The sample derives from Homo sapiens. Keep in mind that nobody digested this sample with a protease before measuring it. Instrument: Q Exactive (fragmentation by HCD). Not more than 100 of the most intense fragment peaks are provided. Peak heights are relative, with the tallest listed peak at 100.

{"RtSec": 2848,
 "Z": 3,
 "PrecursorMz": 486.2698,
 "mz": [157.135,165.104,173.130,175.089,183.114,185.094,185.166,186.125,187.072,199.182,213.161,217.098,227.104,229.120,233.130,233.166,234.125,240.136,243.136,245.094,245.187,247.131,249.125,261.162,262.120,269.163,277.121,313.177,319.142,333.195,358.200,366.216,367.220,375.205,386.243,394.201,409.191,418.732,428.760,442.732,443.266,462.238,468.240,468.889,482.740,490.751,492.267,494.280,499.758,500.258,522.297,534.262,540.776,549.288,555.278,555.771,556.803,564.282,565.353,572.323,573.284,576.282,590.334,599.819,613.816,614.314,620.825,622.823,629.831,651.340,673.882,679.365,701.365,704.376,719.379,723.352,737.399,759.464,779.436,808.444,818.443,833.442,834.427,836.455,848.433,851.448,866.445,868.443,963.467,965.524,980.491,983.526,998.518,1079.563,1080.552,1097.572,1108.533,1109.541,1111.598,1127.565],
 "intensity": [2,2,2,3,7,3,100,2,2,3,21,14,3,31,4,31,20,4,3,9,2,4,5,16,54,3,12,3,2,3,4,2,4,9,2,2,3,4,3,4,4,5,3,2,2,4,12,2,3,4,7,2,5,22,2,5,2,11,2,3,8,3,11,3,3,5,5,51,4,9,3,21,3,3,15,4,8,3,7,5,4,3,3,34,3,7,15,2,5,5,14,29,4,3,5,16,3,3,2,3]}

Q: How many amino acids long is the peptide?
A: 12 residues.

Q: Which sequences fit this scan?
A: VLFNFGKEKFEV [99%]

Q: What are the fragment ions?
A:
185.17	a2
186.13	internal GK
213.16	b2
229.12	y2-H2O
233.17	internal LF-CO
234.13	internal FN-CO
247.13	y2
249.13	internal FE-CO
261.16	internal LF
262.12	internal FN
277.12	internal FE
319.14	internal NFG
333.20	internal FGK
375.21	internal LFN
386.24	internal KEK
394.20	y3
409.19	internal FNF
418.73	y7^2+
443.27	internal GKEK
462.24	internal FGKE
492.27	y8^2+
522.30	y4
534.26	internal EKFE
540.78	y9-NH3^2+
549.29	y9^2+
613.82	y10-H2O^2+
614.31	y10-NH3^2+
622.82	y10^2+
651.34	y5
679.37	y11^2+
779.44	y6
818.44	y7-H2O
836.46	y7
965.52	y8-H2O
983.53	y8
1079.56	y9-H2O
1080.55	y9-NH3
1097.57	y9

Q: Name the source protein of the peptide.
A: Deoxyuridine 5'-triphosphate nucleotidohydrolase, mitochondrial (DUT, P33316), residues 200 to 211.